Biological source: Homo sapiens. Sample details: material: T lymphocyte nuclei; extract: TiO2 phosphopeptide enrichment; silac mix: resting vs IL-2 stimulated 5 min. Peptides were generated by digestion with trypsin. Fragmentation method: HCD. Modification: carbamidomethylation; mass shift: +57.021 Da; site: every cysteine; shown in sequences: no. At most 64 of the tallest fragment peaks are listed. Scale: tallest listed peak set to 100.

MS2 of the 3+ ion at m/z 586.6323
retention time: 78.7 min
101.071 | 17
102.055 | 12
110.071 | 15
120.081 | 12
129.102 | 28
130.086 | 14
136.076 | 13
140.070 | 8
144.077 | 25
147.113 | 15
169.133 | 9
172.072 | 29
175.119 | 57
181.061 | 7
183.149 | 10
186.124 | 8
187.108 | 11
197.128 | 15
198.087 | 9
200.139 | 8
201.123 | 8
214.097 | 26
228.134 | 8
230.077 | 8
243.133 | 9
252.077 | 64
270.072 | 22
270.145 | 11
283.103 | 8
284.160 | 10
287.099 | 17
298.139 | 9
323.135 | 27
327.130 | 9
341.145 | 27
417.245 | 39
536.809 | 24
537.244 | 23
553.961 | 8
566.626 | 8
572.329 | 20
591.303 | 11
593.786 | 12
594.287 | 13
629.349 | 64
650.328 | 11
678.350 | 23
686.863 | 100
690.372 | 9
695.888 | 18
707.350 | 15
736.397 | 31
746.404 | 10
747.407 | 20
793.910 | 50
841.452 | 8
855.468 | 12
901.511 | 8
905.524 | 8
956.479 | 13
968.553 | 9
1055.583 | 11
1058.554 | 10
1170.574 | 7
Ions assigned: y12^2 at 686.863, y11^2 at 629.349, y1 at 175.119, y14^2 at 793.910, y3 at 417.245, y13^2 at 736.397, b1 at 172.072, a1 at 144.077, y9^2 at 536.809, y12-17^2 at 678.350, b2-17 at 270.072, y10^2 at 572.329, b2 at 287.099, Imm-Q at 101.071, y7-17 at 855.468, Imm-E at 102.055, y9-17 at 1055.583, int(LE) at 243.133, y8-17 at 968.553, int(DN) at 230.077, int(SL) at 201.123
Suggested sequence: [Carbamyl]-QDVDNASLARLDLER
Estimated probability: 99%
Alternatives: n/a
Modifications: carbamylation on the N-terminus; Calculated monoisotopic mass: 1756.8704 Da; Error: +2.7 ppm; Explained intensity: 50%; Backbone bonds with an ion: 8 of 14; From protein: Vimentin (VIM, P08670); Residues: 208-222; Protein's organism: Homo sapiens